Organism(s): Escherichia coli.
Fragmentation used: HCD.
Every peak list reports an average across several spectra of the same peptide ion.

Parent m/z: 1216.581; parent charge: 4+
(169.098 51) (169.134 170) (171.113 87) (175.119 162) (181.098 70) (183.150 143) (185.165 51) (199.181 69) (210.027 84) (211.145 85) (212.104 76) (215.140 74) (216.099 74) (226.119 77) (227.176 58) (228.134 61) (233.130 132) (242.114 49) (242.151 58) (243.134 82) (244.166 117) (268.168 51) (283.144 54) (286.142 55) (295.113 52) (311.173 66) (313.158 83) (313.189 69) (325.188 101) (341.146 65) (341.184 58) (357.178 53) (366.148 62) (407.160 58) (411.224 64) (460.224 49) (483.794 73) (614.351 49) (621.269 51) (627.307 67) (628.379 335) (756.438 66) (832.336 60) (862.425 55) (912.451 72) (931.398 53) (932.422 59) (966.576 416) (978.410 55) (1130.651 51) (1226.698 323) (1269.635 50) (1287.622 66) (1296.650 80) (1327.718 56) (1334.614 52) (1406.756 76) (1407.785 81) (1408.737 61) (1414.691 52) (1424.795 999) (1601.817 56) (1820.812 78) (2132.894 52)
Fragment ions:
175.119  y1
628.379  y6
756.438  y7
966.576  y9
483.794  y9(2+)
1226.698  y11
1424.795  y13
295.113  b2
832.336  b7
1407.785  y13-NH3
621.269  b6-CH4SO
931.398  b8-CH4SO
183.150  internal PL-CO
211.145  internal PL
215.140  internal TL
226.119  internal QP
242.114  internal PGS
242.151  internal LQ
283.144  internal QPG
286.142  internal LDG
341.184  internal PGSV
407.160  internal M(ox)STA
411.224  internal PVDV
Likeliest peptide: FM(ox)STAMFYPC(cam)N(deam)YGYIN(deam)HTLSLDGDPVDVLVPTPYPLQPGSVIR, 30%; alternatively FMSTAM(ox)FYPC(cam)N(deam)YGYIN(deam)HTLSLDGDPVDVLVPTPYPLQPGSVIR, 30%